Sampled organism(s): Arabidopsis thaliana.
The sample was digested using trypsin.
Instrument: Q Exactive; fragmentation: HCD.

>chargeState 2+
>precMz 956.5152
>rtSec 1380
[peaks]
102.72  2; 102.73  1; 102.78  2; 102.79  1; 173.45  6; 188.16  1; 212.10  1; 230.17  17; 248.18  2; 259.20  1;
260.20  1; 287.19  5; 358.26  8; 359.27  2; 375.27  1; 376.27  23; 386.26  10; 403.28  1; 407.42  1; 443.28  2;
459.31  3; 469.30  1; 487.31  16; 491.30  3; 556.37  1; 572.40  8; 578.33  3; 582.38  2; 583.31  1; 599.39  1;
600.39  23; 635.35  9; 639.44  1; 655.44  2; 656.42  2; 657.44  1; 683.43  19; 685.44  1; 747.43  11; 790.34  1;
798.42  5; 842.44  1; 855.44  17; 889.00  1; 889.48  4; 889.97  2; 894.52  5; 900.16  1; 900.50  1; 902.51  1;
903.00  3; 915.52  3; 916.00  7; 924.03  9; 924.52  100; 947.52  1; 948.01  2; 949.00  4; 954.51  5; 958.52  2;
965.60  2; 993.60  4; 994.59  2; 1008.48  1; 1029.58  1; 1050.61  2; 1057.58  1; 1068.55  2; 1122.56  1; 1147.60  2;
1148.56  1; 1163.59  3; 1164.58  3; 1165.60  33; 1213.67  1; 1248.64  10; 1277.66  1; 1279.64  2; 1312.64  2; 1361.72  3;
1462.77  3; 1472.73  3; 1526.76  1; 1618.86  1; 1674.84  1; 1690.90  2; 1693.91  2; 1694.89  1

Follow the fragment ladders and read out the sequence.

At charge 2+, a precursor m/z of 956.5152 gives a neutral mass of 1911.016 Da.

y ions, from the C-terminus, starting at water plus a proton (19.018):
y1 376.27: +357.25 = K(+229.16)
y2 491.30: +115.03 = D
y3 578.33: +87.03 = S
y4 635.35: +57.02 = G
y5 798.42: +163.07 = Y
y6 855.44: +57.02 = G
y7 954.51: +99.07 = V
y8 1068.55: +114.04 = N
y9 1165.60: +97.05 = P
y10 1312.64: +147.04 = M(+15.99)
y12 1526.76: +214.12 = a gap that may be L/I + T (this step gives no order)
Final y -> MH+: 385.26 = a gap that may be R, or G + V, after taking off the terminal +229.16 (this step gives no order)

b ions: N-terminus first, starting mass one proton (1.007):
b1 287.19: +286.18 = G with the terminal +229.16
b2 386.26: +99.07 = V
b3 487.31: +101.05 = T
b4 600.39: +113.08 = L/I
b5 747.43: +147.04 = M(+15.99)
b7 958.52: +211.09 = a gap that may be N + P (this step gives no order)
b8 1057.58: +99.06 = V
b10 1277.66: +220.08 = a gap that may be G + Y (this step gives no order)

Peptide matched to the spectrum: [TMT6plex]-GVTLM[Oxidation]PNVGYGSDK[TMT6plex], computed mass 1911.018 Da. The steps do not tell L from I, so the letters chosen there are not shown by the ladders.

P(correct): 0.99
What each peak is:
924.52: parent-CH4SO^2
1165.60: y9
376.27: y1
600.39: b4
683.43: b5-CH4SO
230.17: whole tag
855.44: y6
487.31: b3
747.43: b5
386.26: b2
1248.64: y10-CH4SO
635.35: y4
358.26: a2
572.40: a4
287.19: b1
894.52: b7-CH4SO
798.42: y5
954.51: y7
993.60: b8-CH4SO
1462.77: y12-CH4SO
1361.72: y11-CH4SO
491.30: y2
459.31: a3
578.33: y3
948.01: parent-NH3^2
1068.55: y8
1050.61: b9-CH4SO
582.38: b4-H2O
1312.64: y10
958.52: b7
1147.60: y9-H2O
583.31: y9^2
1148.56: y9-NH3
1277.66: b10
947.52: parent-H2O^2
1057.58: b8
259.20: a1
212.10: int. PN
1526.76: y12
469.30: b3-H2O